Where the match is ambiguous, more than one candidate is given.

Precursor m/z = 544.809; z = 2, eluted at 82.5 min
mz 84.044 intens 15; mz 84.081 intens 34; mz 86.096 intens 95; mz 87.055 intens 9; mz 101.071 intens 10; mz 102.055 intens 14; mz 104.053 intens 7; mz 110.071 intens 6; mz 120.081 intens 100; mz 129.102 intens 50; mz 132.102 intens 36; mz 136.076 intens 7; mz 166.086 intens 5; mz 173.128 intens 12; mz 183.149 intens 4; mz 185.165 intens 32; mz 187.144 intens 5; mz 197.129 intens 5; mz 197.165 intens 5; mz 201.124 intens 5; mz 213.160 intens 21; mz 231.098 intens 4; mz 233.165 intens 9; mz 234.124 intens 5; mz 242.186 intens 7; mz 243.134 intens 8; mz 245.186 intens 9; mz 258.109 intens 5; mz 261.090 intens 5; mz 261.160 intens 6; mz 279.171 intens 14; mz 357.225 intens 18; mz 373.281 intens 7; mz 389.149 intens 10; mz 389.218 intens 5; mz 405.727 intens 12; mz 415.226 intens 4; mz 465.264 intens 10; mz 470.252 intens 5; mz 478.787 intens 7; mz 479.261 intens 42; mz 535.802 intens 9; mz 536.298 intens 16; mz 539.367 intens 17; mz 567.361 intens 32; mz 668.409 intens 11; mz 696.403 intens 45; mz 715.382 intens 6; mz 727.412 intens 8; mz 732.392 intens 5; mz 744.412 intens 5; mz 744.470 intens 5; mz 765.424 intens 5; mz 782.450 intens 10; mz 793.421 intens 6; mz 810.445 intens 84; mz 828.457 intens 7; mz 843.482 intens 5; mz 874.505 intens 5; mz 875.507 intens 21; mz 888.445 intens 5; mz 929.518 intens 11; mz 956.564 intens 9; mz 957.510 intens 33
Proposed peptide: RLSPIENFL (confident)
Mods: none | Chemical formula: C50H81N13O14 | Bonds covered: 5 of 8 | Protein: Prolyl 3-hydroxylase 2 (P3H2, Q8IVL5) | Residues: 297-305 | Species: Homo sapiens | Observed mass: 1087.603 Da | Residues whose order the peaks leave open: R1-S3, P4-I5
Marked peaks: y1 at 132.10; y2 at 279.17; y6 at 732.39; b3 at 357.23; b5 at 567.36; b6 at 696.40; b7 at 810.45; b7^2 at 405.73; b8 at 957.51; b8^2 at 479.26; y2-H2O at 261.16; b7-NH3 at 793.42; b8-H2O^2 at 470.25; a5 at 539.37; a6 at 668.41; a7 at 782.45; a8 at 929.52; precursor-H2O^2 at 535.80; precursor-NH3^2 at 536.30; internal LS-CO at 173.13; internal LS at 201.12; internal IE at 243.13; immonium E-H2O at 84.04; immonium L/I at 86.10; immonium N at 87.06; immonium E at 102.06; immonium F at 120.08

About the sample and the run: The sample material stems from Homo sapiens. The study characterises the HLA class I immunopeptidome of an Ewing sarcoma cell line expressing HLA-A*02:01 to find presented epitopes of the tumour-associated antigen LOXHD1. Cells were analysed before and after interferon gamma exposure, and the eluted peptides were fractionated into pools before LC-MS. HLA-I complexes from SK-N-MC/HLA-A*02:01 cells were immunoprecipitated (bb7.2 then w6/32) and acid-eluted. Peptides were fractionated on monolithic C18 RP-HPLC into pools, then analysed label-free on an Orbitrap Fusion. Sample conditions: run type: fraction series; strain: SK-N-MC expressing HLA-A*02:01; material: cells; health: Ewing sarcoma; treatment: interferon gamma; dose: 100 IU/mL; time: 24 h; extract: HLA class I peptides (bb7.2 immunoprecipitation); fraction: 1. A protease was not used on the sample before the peptides were measured. Acquisition details: instrument Orbitrap Fusion, fragmentation HCD.